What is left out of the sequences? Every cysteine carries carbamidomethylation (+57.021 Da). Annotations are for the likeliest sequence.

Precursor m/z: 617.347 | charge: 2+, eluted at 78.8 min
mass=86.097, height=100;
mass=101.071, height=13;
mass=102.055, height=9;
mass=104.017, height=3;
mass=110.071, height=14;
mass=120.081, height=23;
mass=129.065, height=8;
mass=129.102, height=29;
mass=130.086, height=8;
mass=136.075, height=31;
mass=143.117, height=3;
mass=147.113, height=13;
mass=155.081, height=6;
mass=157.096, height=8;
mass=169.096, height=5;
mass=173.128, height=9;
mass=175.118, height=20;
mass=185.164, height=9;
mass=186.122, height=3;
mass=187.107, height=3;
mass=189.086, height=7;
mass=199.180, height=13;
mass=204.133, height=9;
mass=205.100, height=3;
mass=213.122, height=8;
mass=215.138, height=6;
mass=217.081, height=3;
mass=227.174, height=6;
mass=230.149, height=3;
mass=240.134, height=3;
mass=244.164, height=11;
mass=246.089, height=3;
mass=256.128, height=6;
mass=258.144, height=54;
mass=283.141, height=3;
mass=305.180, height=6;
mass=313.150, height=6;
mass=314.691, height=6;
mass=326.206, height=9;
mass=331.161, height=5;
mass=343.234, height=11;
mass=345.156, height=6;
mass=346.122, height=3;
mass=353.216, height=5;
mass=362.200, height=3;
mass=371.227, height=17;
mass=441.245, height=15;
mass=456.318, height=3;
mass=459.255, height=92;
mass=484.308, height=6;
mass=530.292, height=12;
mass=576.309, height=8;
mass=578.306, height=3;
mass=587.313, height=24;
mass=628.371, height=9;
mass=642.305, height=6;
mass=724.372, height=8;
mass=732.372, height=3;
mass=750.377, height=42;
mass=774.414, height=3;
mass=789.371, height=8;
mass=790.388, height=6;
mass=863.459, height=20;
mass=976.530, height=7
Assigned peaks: 147.113 is y1 +K, 204.133 is y2 +G, 305.180 is y3 +T, 362.200 is y4 +G, 459.255 is y5 +P, 530.292 is y6 +A, 587.313 is y7 +G, 750.377 is y8 +Y, 863.459 is y9 +L, 258.144 is b3 +SGL, 371.227 is b4 +L, 484.308 is b5 +L, 129.102 is y1-H2O, 130.086 is y1-NH3, 186.122 is y2-H2O, 187.107 is y2-NH3, 441.245 is y5-H2O, 732.372 is y8-H2O, 240.134 is b3-H2O, 353.216 is b4-H2O, 230.149 is a3, 343.234 is a4, 456.318 is a5, 101.071 is int GA-CO, 129.065 is int GA, 155.081 is int PG, 169.096 is int AP, 199.180 is int LL-CO, 227.174 is int LL, 256.128 is int PGT, 283.141 is int GAPG, 313.150 is int PGTG, 86.097 is L/I immonium, 136.075 is Y immonium
Best candidate: SGLLLYGAPGTGK
How sure: 0.99
PTMs: none | Molecular formula: C56H92N14O17 | Theoretical neutral mass: 1232.6765 Da | Intensity explained: 72% | Bonds covered: 10 of 12 | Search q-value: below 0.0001 | Neutral mass: 1232.679 Da | Order taken from the database: S1-L3

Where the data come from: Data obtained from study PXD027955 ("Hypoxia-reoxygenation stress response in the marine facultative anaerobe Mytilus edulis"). Taxon: Mytilus edulis. Recorded for this sample: material: digestive gland mitochondria; extract: phosphoprotein enrichment; treatment: normoxic control. Protease: trypsin. Mass spectrometer used: Q Exactive.